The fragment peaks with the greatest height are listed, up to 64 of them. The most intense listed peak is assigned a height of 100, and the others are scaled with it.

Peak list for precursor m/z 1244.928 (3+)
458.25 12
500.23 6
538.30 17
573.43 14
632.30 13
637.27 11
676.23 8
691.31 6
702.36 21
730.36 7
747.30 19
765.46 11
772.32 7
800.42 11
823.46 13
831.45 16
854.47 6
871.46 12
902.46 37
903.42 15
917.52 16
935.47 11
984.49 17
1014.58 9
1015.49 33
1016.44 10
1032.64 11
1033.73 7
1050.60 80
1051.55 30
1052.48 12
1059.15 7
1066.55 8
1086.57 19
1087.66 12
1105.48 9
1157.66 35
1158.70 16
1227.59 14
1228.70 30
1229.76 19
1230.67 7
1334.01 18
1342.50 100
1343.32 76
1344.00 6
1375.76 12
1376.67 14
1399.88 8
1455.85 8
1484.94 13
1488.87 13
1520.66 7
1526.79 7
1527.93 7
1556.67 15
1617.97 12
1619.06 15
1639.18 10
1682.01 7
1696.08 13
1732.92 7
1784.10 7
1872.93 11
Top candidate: FTGDTTAAGIDPQPTRQDKDELFAAALAEEDDAPR
Assignment confidence: 0.99
Protein match: Small ribosomal subunit protein bS16 (rpsP, U1F7Q9)
Location: 83-117
Species: Cutibacterium granulosum
Precursor neutral mass: 3731.762 Da
Fragment assignments:
458.25 12 y4
500.23 6 unknown
538.30 17 unknown
573.43 14 y5
632.30 13 unknown
637.27 11 unknown
676.23 8 unknown
691.31 6 unknown
702.36 21 y6
730.36 7 unknown
747.30 19 unknown
765.46 11 b8
772.32 7 unknown
800.42 11 unknown
823.46 13 unknown
831.45 16 y7
854.47 6 unknown
871.46 12 unknown
902.46 37 y8
903.42 15 y8 isotope
917.52 16 b10-H2O
935.47 11 b10
984.49 17 unknown
1014.58 9 unknown
1015.49 33 y9
1016.44 10 y9 isotope
1032.64 11 b11-H2O
1033.73 7 b11-H2O isotope
1050.60 80 b11
1051.55 30 b11 isotope
1052.48 12 unknown
1059.15 7 unknown
1066.55 8 unknown
1086.57 19 y10
1087.66 12 y10 isotope
1105.48 9 unknown
1157.66 35 y11
1158.70 16 y11 isotope
1227.59 14 unknown
1228.70 30 y12
1229.76 19 unknown
1230.67 7 unknown
1334.01 18 unknown
1342.50 100 y24 2+
1343.32 76 unknown
1344.00 6 unknown
1375.76 12 y13
1376.67 14 unknown
1399.88 8 y25 2+
1455.85 8 b15-H2O
1484.94 13 y27 2+
1488.87 13 y14
1520.66 7 y28 2+
1526.79 7 unknown
1527.93 7 unknown
1556.67 15 unknown
1617.97 12 y15
1619.06 15 y15 isotope
1639.18 10 unknown
1682.01 7 unknown
1696.08 13 b32 2+
1732.92 7 y16
1784.10 7 unknown
1872.93 11 b18

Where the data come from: The sample was prepared from Cutibacterium granulosum DSM 20700. Peptides were generated by digestion with trypsin. Instrument used: Orbitrap Fusion Lumos. Fragmentation used: CID. MS2 resolution: low (0.5 m/z tolerance).